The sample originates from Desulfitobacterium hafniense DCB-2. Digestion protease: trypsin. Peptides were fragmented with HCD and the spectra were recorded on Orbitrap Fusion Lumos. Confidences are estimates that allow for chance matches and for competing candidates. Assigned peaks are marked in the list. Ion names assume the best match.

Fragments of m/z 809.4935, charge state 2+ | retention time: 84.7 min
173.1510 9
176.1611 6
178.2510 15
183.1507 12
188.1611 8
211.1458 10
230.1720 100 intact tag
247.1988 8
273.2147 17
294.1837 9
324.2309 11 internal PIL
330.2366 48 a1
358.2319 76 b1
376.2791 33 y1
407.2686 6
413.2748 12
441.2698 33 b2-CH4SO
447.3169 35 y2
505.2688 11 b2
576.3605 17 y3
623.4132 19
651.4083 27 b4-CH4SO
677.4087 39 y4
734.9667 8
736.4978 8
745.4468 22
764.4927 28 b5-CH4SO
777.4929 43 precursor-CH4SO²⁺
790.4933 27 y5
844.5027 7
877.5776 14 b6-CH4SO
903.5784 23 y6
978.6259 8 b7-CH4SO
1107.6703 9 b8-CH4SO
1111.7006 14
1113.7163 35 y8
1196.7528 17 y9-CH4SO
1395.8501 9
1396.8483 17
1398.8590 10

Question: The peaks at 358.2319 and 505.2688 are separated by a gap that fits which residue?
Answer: The step is 147.0369; methionine (M) with oxidation has residue mass 147.0354 and matches it.

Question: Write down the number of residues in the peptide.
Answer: 10 residues.

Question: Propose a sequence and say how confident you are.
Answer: {"[TMT6plex]-QM[Oxidation]PILLTEAK[TMT6plex]": "99%"}

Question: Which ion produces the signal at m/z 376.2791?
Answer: Peak m/z 376.2791 -> y1: the last residue (K), charge 1+.